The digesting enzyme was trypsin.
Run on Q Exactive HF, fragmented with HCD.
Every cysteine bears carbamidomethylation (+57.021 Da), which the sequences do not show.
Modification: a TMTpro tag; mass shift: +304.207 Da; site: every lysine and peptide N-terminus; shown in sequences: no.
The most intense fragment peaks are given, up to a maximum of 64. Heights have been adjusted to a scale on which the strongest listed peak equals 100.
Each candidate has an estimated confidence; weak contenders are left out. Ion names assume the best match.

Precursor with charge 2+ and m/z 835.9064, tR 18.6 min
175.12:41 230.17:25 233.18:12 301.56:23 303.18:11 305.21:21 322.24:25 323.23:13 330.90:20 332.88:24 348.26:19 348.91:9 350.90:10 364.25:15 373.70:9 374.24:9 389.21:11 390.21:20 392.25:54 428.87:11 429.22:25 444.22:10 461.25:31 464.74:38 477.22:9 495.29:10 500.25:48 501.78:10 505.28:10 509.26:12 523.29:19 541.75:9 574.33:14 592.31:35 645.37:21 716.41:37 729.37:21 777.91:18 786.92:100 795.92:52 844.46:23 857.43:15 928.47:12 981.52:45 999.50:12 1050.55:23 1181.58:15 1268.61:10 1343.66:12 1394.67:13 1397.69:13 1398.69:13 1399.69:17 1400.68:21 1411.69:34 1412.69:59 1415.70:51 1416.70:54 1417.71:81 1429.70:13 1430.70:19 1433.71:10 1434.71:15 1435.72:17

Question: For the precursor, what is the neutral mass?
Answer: A neutral mass of 1669.798 Da follows from (m/z − 1.00728) × 2.

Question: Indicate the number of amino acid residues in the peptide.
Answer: Residues: 12.

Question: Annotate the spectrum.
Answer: y1 +R = 175.12 | y2 +Q = 303.18 | y3 +S = 390.21 | y4 +A = 461.25 | y5 +I = 574.33 | y6 +A = 645.37 | y7 +A = 716.41 | y8 +Q = 844.46 | y9 +H = 981.52 | b1 +S = 392.25 | b2 +M = 523.29 | y4-NH3 = 444.22 | y10-H3PO4 = 1050.55 | y11-H3PO4 = 1181.58 | b2-H2O = 505.28 | b3-H3PO4 = 592.31 | b4-H3PO4 = 729.37 | b5-H3PO4 = 857.43 | b6-H3PO4 = 928.47 | b6-H3PO4++ = 464.74 | b7-H3PO4 = 999.50 | b7-H3PO4++ = 500.25 | a1 = 364.25 | a2 = 495.29 | precursor-H3PO4++ = 786.92 | cleaved tag = 305.21

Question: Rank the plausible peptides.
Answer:
1. SMS[Phospho]HQAAIASQR, 99%